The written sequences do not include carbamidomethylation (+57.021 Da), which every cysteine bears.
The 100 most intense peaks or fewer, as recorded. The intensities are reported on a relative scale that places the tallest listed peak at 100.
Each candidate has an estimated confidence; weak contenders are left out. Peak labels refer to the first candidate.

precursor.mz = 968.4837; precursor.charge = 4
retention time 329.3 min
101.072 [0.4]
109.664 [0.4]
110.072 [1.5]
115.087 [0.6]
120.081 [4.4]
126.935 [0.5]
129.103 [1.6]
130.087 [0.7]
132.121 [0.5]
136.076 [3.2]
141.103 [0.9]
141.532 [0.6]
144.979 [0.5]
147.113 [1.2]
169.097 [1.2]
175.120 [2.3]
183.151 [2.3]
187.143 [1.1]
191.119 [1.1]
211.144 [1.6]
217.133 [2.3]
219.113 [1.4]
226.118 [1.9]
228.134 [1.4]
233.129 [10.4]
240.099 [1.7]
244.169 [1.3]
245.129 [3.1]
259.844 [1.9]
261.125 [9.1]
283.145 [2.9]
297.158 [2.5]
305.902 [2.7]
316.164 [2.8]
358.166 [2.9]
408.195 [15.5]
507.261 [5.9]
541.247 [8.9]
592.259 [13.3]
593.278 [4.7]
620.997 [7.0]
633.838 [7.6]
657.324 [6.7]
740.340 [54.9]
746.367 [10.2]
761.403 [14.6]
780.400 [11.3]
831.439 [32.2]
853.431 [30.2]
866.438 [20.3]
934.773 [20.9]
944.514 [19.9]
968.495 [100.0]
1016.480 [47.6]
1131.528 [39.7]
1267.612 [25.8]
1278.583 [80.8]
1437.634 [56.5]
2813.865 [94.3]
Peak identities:
  147.113 y1
  541.247 y4
  740.340 y7
  853.431 y8
  1016.480 y9
  1131.528 y10
  1278.583 y11
  219.113 b2
  316.164 b3
  129.103 y1-H2O
  130.087 y1-NH3
  191.119 a2
  228.134 internal-VAG
  408.195 internal-PYF
  507.261 internal-PYFV
  101.072 imm Q
  110.072 imm H
  120.081 imm F
  136.076 imm Y
Call: FAPYFVSPVVAGLHPETHQPFLSAFDYIGAACYAK, strong
Modifications: only the fixed ones
Formula: C185H260N42O48S
Monoisotopic mass: 3869.8916 Da
Mass error: +3.6 ppm
Bonds covered: 9 of 34
Precursor neutral mass: 3869.906 Da
Residues whose order the peaks leave open: F1-A2, Y4-A24, G29-A31, C32-A34

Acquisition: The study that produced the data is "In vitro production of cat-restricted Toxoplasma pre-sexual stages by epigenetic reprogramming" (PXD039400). The study's record names Homo sapiens and Toxoplasma gondii RH. Experimental condition: strain: RH AP2XII-1 mAID / AP2XI-2 mAID; material: infected human foreskin fibroblast cells; genotype: AP2XII-1 and AP2XI-2 conditional double knockdown (auxin-inducible degron); treatment: indole-3-acetic acid (AP2 depletion); time: 48 h; medium: DMEM with 10% fetal bovine serum. Protease used: trypsin. Instrument = Q Exactive HF.